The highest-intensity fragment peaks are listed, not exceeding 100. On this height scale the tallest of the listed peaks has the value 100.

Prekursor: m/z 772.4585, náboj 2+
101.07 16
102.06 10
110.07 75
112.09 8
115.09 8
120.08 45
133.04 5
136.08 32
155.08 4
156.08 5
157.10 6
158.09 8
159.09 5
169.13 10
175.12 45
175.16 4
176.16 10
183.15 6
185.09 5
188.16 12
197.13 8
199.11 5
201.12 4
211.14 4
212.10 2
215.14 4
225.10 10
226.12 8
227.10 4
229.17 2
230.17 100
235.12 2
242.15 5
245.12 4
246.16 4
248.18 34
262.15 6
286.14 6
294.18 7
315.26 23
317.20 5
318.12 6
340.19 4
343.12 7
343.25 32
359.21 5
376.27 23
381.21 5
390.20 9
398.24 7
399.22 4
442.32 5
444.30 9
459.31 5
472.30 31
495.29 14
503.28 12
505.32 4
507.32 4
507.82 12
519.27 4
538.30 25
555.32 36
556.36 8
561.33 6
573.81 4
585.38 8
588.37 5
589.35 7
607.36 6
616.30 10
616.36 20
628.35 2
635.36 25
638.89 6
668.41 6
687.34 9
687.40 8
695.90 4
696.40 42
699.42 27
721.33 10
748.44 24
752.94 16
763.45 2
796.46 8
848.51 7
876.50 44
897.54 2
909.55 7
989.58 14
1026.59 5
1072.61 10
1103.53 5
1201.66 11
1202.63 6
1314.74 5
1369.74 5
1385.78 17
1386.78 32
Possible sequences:
1. [TMT6plex]-LEYLQIPPVSR: near certain, 99%
Mods: a TMT 6/10/11-plex tag on the N-terminus
Elemental formula: C69[13C]4H119N16[15N]O19
Share of listed intensity explained: 44%
Bond coverage: 8 of 10
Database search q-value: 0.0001
Species: Homo sapiens
Observed mass: 1542.902 Da
Residues the ladder does not order: P7-V9
Fragment annotation: 175.12 -> y1, 262.15 -> y2, 555.32 -> y5, 668.41 -> y6, 796.46 -> y7, 909.55 -> y8, 1072.61 -> y9, 1201.66 -> y10, 343.25 -> b1, 472.30 -> b2, 635.36 -> b3, 748.44 -> b4, 876.50 -> b5, 989.58 -> b6, 158.09 -> y1-NH3, 245.12 -> y2-NH3, 538.30 -> y5-NH3, 315.26 -> a1, 444.30 -> a2, 607.36 -> a3, 848.51 -> a5, 763.45 -> precursor-H2O^2, 294.18 -> int. PPV, 381.21 -> int. PPVS, 101.07 -> imm. Q, 102.06 -> imm. E, 112.09 -> imm. R-NH3, 136.08 -> imm. Y, 230.17 -> intact tag

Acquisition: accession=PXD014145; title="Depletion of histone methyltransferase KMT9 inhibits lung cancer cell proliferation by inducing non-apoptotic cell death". Taxon: Homo sapiens. Sample conditions: strain: A549; material: cells; time: 3 days after transfection; medium: DMEM with 10% fetal calf serum; mixed conditions: siControl and siKMT9alpha knock-down, 4 replicates each. The peptides come from proteins digested with trypsin. These are HCD spectra acquired on Q Exactive.